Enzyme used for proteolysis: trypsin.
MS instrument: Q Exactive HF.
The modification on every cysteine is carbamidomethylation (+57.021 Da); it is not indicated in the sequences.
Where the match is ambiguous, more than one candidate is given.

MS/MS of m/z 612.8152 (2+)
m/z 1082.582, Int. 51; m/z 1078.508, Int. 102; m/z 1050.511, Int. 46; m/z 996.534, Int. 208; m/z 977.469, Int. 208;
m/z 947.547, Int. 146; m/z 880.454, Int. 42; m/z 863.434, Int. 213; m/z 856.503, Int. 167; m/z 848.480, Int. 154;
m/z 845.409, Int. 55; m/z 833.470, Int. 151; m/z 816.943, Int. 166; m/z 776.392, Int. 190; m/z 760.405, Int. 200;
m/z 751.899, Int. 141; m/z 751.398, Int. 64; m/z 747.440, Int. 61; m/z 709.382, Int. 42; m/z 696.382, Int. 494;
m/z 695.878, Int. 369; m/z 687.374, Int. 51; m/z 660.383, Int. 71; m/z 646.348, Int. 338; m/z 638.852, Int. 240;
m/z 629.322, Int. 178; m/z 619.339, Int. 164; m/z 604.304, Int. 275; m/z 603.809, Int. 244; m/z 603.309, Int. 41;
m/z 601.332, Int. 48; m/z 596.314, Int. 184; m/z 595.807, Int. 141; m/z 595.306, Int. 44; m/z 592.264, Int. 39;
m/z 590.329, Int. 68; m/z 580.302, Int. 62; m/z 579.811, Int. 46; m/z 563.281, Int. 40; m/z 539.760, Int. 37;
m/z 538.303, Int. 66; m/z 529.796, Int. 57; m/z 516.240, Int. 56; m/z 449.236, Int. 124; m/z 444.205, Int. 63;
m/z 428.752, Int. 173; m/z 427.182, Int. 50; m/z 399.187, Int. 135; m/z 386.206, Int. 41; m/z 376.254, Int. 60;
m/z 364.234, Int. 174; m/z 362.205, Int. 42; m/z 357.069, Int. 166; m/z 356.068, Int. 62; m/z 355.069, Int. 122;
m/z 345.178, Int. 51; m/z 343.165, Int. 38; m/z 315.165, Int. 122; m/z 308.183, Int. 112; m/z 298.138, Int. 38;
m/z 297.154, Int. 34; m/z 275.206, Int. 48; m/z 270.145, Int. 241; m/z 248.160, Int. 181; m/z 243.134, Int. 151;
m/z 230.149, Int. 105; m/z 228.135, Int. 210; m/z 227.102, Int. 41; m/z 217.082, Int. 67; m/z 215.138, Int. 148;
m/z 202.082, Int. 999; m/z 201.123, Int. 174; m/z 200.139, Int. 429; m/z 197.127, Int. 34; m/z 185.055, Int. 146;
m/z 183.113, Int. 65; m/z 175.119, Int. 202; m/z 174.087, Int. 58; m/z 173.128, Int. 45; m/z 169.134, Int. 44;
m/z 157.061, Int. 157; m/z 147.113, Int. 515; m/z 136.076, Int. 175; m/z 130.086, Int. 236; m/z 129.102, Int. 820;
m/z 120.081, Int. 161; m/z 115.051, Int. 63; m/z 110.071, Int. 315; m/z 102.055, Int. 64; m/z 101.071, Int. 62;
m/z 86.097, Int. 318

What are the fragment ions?
mz,ion
147.113,y1
248.160,y2
362.205,y3
449.236,y4
709.382,y6
516.240,b4
629.322,b5
315.165,b5^2
776.392,b6
863.434,b7
977.469,b8
1078.508,b9
539.760,b9^2
129.102,y1-H2O
130.086,y1-NH3
230.149,y2-H2O
345.178,y3-NH3
1050.511,y9-H2O
845.409,b7-H2O
601.332,a5
603.809,p-H2O^2
604.304,p-NH3^2
86.097,imm L/I
102.055,imm E
120.081,imm F

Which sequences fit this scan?
RTEEIFSNTK - 0.99
Likely interfering peptide: SNLEVTDQVTKGGETKK (3+, m/z 611.99): b2 202.082, y2 275.206, y3 376.254, b4 444.205, y6 619.339, y7 747.440, y8 848.480, y9 947.547